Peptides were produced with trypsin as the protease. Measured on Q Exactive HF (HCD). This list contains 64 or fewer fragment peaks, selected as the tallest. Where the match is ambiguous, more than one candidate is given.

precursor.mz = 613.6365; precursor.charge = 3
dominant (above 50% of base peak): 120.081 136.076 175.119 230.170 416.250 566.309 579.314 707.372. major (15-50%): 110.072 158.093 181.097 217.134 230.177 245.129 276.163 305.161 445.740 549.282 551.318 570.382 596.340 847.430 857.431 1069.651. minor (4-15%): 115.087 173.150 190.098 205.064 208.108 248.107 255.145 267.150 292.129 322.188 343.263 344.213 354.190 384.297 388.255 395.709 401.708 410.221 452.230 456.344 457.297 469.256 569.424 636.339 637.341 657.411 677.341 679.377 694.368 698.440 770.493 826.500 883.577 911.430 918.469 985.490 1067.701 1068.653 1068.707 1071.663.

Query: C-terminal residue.
Arginine (R)

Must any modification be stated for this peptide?
Yes, modified as follows: a TMT 6/10/11-plex tag on the N-terminus and oxidation on M4.

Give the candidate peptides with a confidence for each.
(tmt)-WYQM(ox)GAYQPFFR
Confidence in the match: 0.99

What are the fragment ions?
120.081 Imm-F | 136.076 Imm-Y | 158.093 y1-NH3 | 175.119 y1 | 205.064 int. M(ox)G | 217.134 int. PF-CO | 230.170 intact tag | 245.129 int. PF | 292.129 int. YQ | 305.161 y2-NH3 | 322.188 y2 | 388.255 a1 | 416.250 b1 | 452.230 y3-NH3 | 469.256 y3 | 549.282 y4-NH3 | 551.318 a2 | 566.309 y4 | 579.314 b2 | 677.341 y5-NH3 | 679.377 a3 | 694.368 y5 | 707.372 b3 | 847.430 b5-CH4SO | 857.431 y6 | 911.430 b5 | 918.469 b6-CH4SO | 985.490 y8

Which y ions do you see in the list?
y1, y2, y3, y4, y5, y6 and y8.

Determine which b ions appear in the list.
b1, b2, b3 and b5.

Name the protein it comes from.
Neutral alpha-glucosidase AB (GANAB, Q14697), residues 663 to 674.